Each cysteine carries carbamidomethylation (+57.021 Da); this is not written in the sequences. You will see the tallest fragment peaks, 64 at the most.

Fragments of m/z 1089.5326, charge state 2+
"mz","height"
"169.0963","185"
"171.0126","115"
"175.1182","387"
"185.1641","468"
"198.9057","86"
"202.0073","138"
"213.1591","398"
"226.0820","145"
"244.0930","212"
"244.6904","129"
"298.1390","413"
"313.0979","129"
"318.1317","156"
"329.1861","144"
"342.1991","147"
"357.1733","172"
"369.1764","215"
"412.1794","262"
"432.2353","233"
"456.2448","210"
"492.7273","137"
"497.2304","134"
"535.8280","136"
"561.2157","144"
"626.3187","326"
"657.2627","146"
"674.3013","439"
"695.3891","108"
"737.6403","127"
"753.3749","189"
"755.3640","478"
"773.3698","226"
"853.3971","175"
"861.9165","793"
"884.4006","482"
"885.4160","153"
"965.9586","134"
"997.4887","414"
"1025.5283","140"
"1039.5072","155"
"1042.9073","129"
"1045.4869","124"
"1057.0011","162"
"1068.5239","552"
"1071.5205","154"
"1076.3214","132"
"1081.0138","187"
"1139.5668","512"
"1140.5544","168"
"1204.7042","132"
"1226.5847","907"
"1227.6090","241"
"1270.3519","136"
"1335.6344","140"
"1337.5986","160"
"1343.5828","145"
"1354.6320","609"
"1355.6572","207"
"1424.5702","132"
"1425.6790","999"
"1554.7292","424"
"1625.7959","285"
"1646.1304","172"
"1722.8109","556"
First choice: VIENPAEAQSAALEEGHAWR - 99%
Theoretical neutral mass: 2177.0501 Da
Precursor mass error: +0.2 ppm
Share of listed intensity explained: 69%
Measured neutral mass: 2177.051 Da
Residues the ladder does not order: V1-I2, G16-H17, A18-W19
Labelled peaks:
  1425.6790 y13
  1226.5847 y11
  861.9165 y16²⁺
  1354.6320 y12
  1722.8109 y16
  1068.5239 y9
  1139.5668 y10
  884.4006 y7
  755.3640 y6
  185.1641 a2
  1554.7292 y14
  997.4887 y8
  298.1390 PAE internal
  213.1591 b2
  175.1182 y1
  626.3187 y5
  1625.7959 y15
  412.1794 ENPA internal
  432.2353 y3
  369.1764 PAEA internal
  244.0930 EN internal
  456.2448 b4
  753.3749 b7
  1081.0138 precursor-NH3²⁺
  169.0963 PA internal
  853.3971 y16-NH3²⁺
  1337.5986 y12-NH3
  1039.5072 b10
  342.1991 b3
  226.0820 EN-H2O internal

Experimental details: The sample: run type: standard. Ion dissociation was performed by HCD. Origin: chemical peptide synthesis.